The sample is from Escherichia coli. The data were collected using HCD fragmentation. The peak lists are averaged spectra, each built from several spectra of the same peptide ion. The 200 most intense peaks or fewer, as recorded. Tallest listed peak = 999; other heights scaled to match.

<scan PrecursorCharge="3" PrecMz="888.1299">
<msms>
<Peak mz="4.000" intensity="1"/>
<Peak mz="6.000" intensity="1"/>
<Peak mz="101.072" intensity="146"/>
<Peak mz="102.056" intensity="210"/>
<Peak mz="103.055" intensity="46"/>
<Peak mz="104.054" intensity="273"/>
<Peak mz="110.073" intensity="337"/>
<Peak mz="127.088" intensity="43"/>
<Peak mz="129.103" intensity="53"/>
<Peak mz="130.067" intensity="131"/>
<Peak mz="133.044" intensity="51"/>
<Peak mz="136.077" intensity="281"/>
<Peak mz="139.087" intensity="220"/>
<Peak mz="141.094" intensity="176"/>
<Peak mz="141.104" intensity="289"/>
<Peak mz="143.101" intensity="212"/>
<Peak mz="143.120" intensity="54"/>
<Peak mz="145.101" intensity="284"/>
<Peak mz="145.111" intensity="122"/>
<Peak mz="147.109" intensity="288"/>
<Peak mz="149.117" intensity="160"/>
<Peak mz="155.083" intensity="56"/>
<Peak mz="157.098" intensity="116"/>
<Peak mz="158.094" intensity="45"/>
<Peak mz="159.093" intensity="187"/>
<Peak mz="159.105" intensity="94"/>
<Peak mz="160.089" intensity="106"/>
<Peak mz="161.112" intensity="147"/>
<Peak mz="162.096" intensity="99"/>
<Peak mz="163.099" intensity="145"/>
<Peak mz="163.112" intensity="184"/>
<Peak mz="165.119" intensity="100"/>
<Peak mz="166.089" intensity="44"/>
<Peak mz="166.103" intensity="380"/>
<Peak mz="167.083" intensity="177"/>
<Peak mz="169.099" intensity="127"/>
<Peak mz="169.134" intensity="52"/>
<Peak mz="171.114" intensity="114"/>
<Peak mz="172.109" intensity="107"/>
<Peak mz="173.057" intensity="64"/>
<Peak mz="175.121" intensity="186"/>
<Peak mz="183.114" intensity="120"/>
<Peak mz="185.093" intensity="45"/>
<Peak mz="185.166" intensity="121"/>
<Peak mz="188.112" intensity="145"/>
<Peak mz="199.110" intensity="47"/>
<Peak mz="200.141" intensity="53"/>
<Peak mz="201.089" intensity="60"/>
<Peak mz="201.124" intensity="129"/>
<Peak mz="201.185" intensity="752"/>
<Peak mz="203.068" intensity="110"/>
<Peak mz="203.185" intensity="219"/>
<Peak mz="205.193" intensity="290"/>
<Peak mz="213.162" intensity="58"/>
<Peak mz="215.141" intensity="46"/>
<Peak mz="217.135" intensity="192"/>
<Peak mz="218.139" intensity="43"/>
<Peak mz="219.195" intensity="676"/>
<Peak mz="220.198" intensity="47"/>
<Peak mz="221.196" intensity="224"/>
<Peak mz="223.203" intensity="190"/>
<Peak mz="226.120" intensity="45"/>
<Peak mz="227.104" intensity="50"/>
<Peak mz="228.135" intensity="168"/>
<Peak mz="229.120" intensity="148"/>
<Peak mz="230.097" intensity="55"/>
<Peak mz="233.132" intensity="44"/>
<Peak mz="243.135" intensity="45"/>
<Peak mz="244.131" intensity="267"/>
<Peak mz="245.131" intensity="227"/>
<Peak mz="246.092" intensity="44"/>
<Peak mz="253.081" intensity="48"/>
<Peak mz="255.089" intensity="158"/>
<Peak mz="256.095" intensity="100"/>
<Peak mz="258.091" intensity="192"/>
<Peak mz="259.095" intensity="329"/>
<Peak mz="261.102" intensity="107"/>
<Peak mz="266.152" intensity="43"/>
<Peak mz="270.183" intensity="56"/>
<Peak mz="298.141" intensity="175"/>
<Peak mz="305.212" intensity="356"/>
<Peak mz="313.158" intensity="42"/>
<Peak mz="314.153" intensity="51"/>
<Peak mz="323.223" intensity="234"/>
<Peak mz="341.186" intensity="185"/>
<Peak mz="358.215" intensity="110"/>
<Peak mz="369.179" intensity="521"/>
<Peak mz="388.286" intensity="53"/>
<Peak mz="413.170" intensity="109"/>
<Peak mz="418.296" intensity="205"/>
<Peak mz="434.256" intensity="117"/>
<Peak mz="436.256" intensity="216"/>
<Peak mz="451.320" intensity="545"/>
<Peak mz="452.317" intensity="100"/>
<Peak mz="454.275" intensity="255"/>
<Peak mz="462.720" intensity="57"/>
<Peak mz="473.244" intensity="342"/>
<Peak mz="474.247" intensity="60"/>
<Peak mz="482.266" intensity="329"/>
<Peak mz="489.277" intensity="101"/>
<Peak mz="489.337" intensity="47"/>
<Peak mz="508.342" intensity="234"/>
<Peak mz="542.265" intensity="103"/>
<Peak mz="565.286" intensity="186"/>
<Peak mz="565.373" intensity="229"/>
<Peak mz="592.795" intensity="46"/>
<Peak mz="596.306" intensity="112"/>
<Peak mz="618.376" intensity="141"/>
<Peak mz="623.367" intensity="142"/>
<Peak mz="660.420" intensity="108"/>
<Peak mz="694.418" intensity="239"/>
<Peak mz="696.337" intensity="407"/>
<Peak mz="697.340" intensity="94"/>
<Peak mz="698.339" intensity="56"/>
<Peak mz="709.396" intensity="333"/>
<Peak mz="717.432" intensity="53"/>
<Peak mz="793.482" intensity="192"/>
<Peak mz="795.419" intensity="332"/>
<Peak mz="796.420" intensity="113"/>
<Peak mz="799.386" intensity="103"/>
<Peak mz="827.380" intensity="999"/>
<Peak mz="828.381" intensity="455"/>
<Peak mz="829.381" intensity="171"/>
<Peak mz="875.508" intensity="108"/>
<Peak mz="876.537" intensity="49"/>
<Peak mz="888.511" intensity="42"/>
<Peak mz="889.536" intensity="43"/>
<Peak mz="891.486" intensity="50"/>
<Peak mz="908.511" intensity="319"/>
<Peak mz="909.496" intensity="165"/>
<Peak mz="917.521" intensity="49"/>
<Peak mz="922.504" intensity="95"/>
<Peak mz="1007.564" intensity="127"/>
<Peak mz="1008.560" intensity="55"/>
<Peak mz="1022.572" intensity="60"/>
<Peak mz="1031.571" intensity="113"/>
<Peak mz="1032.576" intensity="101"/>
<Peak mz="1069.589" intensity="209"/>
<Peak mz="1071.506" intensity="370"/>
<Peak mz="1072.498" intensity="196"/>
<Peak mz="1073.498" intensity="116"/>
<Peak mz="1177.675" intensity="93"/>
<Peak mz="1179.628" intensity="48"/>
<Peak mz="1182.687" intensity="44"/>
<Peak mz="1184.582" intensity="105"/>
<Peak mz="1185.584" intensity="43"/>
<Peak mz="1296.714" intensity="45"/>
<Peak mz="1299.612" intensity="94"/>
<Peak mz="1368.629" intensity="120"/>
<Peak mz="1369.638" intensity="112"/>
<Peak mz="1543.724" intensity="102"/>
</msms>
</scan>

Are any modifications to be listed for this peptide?
Yes. Modification(s): an iTRAQ 8-plex tag on the N-terminus and an iTRAQ 8-plex tag on K18.

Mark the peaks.
102.056 imm E, 104.054 imm M, 226.120 int SVG-18, 244.131 int SVG, 270.183 int VGL, 305.212 intact tag, 358.215 int PFL, 436.256 b1, 451.320 y1, 452.317 y1 M+1, 473.244 int PFLD, 474.247 int PFLD M+1, 565.373 y2, 696.337 b3, 697.340 b3 M+1, 698.339 b3 M+2, 795.419 y4, 796.420 y4 M+1, 799.386 a4, 827.380 b4, 828.381 b4 M+1, 829.381 b4 M+2, 891.486 y5-17, 908.511 y5, 909.496 y14-18^2+, 1007.564 y6, 1008.560 y6 M+1, 1071.506 b6, 1072.498 b6 M+1, 1073.498 b6 M+2, 1177.675 y8, 1184.582 b7, 1185.584 b7 M+1, 1299.612 b8, 1368.629 b9-18, 1369.638 b9-18 M+1

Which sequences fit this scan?
[iTRAQ8plex]-MEMMPFLDSVGLVLDDNK[iTRAQ8plex]
Certainty: very high, 99%

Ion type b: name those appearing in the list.
b1, b3, b4, b6, b7 and b8.